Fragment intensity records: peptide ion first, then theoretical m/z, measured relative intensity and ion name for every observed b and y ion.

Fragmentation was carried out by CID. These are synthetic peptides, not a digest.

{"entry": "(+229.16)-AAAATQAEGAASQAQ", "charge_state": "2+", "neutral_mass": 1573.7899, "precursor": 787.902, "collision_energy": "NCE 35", "msms": [[346.172, 71, "y3"], [372.244, 71, "b2"], [433.204, 428, "y4"], [443.282, 143, "b3"], [504.241, 357, "y5"], [514.319, 214, "b4"], [575.278, 71, "y6"], [615.366, 713, "b5"], [632.300, 500, "y7"], [743.425, 500, "b6"], [761.342, 357, "y8"], [814.462, 500, "b7"], [832.380, 357, "y9"], [943.505, 856, "b8"], [960.438, 143, "y10"], [1000.526, 143, "b9"], [1061.486, 143, "y11"], [1071.563, 999, "b10"], [1132.523, 71, "y12"], [1142.600, 999, "b11"], [1229.632, 285, "b12"], [1357.691, 357, "b13"], [1428.728, 143, "b14"]]}

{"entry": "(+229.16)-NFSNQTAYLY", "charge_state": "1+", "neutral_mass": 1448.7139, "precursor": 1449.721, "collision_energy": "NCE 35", "msms": [[491.282, 30, "b2"], [578.314, 30, "b3"], [692.357, 80, "b4"], [820.415, 180, "b5"], [921.463, 220, "b6"], [992.500, 490, "b7"], [1155.563, 949, "b8"], [1268.647, 999, "b9"]]}

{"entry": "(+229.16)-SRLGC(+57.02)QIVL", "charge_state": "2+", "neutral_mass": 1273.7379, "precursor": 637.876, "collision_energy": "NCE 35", "msms": [[231.170, 10, "y2"], [402.223, 20, "b5^2"], [466.253, 529, "b6^2"], [473.303, 20, "b2"], [522.795, 979, "b7^2"], [572.329, 999, "b8^2"], [643.409, 10, "b4"], [931.498, 80, "b6"], [958.550, 10, "y8"], [1044.582, 110, "b7"], [1143.651, 10, "b8"]]}

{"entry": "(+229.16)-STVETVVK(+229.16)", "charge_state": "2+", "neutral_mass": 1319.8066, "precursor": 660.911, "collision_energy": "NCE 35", "msms": [[317.202, 164, "b1"], [376.276, 924, "y1"], [418.250, 283, "b2"], [452.289, 15, "y6^2"], [475.344, 701, "y2"], [502.813, 45, "y7^2"], [517.318, 432, "b3"], [574.413, 313, "y3"], [646.361, 999, "b4"], [675.460, 626, "y4"], [747.409, 358, "b5"], [804.503, 597, "y5"], [846.477, 537, "b6"], [903.571, 388, "y6"], [945.545, 656, "b7"], [1004.619, 313, "y7"]]}

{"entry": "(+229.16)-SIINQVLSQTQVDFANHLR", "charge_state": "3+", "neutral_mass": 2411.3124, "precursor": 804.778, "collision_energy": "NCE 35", "msms": [[270.156, 24, "y4^2"], [288.203, 82, "y2"], [317.202, 106, "b1"], [379.209, 223, "y6^2"], [425.262, 176, "y3"], [430.286, 306, "b2"], [436.722, 59, "y7^2"], [486.257, 82, "y8^2"], [539.305, 388, "y4"], [543.370, 376, "b3"], [550.286, 47, "y9^2"], [600.810, 270, "y10^2"], [610.342, 306, "y5"], [657.413, 658, "b4"], [664.839, 106, "y11^2"], [708.355, 482, "y12^2"], [757.410, 576, "y6"], [764.897, 282, "y13^2"], [785.472, 893, "b5"], [814.431, 12, "y14^2"], [872.437, 952, "y7"], [884.540, 893, "b6"], [935.482, 24, "y16^2"], [971.506, 588, "y8"], [992.024, 329, "y17^2"], [997.624, 999, "b7"], [1063.066, 259, "b17^2"], [1084.656, 223, "b8"], [1099.564, 482, "y9"], [1119.608, 317, "b18^2"], [1200.612, 400, "y10"], [1212.715, 106, "b9"], [1313.763, 71, "b10"], [1328.671, 71, "y11"], [1415.703, 247, "y12"], [1441.821, 47, "b11"], [1528.787, 106, "y13"], [1540.890, 24, "b12"], [1655.917, 35, "b13"]]}

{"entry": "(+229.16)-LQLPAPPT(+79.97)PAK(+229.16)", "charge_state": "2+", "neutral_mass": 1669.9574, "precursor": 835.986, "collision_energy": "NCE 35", "msms": [[343.254, 80, "b1"], [376.276, 310, "y1"], [411.720, 20, "y5^2"], [447.313, 40, "y2"], [460.246, 20, "y6^2"], [471.313, 190, "b2"], [495.765, 20, "y7^2"], [544.366, 999, "y3"], [584.397, 450, "b3"], [664.862, 30, "y10^2"], [681.450, 50, "b4"], [725.380, 40, "y4"], [752.487, 529, "b5"], [822.432, 70, "y5"], [849.540, 40, "b6"], [919.485, 180, "y6"], [990.522, 130, "y7"], [1087.575, 150, "y8"], [1127.606, 10, "b8"], [1200.659, 40, "y9"], [1224.659, 20, "b9"], [1295.696, 90, "b10"], [1328.718, 30, "y10"]]}